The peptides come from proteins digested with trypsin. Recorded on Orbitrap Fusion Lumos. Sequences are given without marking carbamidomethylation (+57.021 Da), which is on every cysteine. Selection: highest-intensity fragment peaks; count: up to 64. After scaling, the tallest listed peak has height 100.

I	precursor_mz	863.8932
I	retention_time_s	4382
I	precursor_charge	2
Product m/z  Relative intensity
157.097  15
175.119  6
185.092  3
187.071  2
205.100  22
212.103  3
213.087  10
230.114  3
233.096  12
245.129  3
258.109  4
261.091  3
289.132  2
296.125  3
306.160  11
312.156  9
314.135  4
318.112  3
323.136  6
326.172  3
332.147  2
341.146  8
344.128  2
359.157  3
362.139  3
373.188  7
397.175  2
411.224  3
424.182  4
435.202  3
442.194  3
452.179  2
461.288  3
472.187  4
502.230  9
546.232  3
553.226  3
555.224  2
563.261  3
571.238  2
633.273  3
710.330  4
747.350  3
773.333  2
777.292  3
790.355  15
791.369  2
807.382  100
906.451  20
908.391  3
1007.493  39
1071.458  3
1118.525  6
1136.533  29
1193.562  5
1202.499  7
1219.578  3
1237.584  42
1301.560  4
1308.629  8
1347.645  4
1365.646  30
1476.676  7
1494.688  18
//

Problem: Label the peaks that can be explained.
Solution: 175.119 = y1; 187.071 = EG internal; 205.100 = a2; 212.103 = GAT-H2O internal; 230.114 = GAT internal; 233.096 = b2; 245.129 = PF internal; 258.109 = QE internal; 261.091 = ME internal; 289.132 = y2-NH3; 306.160 = y2; 314.135 = TET-H2O internal; 318.112 = MEG internal; 332.147 = TET internal; 344.128 = b3-H2O; 359.157 = EGAT internal; 362.139 = b3; 373.188 = PFQ internal; 435.202 = y3; 472.187 = b5-H2O; 502.230 = PFQE internal; 546.232 = y4-NH3; 563.261 = y4; 633.273 = PFQEM internal; 710.330 = y5; 790.355 = y6-NH3; 807.382 = y6; 906.451 = y7; 1007.493 = y8; 1118.525 = y9-H2O; 1136.533 = y9; 1219.578 = y10-H2O; 1237.584 = y10; 1308.629 = y11; 1347.645 = y12-H2O; 1365.646 = y12; 1476.676 = y13-H2O; 1494.688 = y13

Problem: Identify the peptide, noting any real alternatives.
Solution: TMEGATETVPFQEMR
Posterior probability: 99%
Alternatives: -

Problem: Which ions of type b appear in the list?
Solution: b2 and b3.